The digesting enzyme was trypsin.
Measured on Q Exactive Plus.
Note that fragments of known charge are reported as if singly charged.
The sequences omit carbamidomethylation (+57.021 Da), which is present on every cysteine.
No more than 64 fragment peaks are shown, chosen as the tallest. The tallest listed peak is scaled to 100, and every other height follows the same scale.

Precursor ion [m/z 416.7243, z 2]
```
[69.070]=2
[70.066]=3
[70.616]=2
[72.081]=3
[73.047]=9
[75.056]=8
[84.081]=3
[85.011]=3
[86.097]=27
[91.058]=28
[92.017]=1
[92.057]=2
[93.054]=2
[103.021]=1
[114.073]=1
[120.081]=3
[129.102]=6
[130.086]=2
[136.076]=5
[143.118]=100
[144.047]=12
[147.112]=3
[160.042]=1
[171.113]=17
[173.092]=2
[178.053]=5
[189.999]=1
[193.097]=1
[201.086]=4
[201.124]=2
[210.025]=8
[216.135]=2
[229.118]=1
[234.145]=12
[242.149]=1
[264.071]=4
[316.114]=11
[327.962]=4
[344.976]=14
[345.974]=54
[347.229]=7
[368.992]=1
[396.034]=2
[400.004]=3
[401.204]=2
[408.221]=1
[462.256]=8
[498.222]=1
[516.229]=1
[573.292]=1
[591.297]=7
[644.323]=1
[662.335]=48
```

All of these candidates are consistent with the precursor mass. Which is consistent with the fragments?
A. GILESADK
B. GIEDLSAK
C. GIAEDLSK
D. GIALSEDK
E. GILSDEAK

Answer: C (GIAEDLSK).

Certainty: 99%
Ions assigned: 84.081 = imm. K-NH3, 86.097 = imm. L/I, 129.102 = y1-H2O, 130.086 = y1-NH3, 143.118 = a2, 147.112 = y1, 171.113 = b2, 173.092 = int AE-CO, 201.086 = int AE, 201.124 = int LS, 216.135 = y2-H2O, 229.118 = int DL, 234.145 = y2, 242.149 = b3, 316.114 = int AED, 347.229 = y3, 462.256 = y4, 573.292 = y5-H2O, 591.297 = y5, 644.323 = y6-H2O, 662.335 = y6